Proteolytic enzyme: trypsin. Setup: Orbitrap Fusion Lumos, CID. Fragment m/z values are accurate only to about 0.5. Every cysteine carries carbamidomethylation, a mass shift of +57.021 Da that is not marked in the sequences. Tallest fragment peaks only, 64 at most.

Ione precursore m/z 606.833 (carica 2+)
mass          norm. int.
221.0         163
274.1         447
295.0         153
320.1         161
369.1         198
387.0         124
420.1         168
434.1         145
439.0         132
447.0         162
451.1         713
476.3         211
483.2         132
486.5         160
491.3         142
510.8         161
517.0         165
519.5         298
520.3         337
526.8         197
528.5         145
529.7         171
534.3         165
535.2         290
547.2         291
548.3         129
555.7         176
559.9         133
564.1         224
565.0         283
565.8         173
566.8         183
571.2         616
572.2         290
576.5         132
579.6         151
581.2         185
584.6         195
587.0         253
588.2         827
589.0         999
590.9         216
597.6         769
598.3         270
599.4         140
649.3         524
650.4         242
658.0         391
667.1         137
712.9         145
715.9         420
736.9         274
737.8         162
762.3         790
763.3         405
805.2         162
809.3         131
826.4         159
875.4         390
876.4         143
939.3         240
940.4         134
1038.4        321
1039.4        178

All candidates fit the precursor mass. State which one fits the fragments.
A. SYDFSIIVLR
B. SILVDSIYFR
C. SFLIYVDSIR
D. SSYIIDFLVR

The answer is D.

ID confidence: 99%
Peaks accounted for:
y2: 274.1
y3-H2O: 369.1
y3: 387.0
b4: 451.1
y4: 534.3
b5: 564.1
p-H2O++: 597.6
y5: 649.3
y5 13C: 650.4
y6: 762.3
y6 13C: 763.3
b7: 826.4
y7: 875.4
y7 13C: 876.4
b8: 939.3
b8 13C: 940.4
y8: 1038.4
y8 13C: 1039.4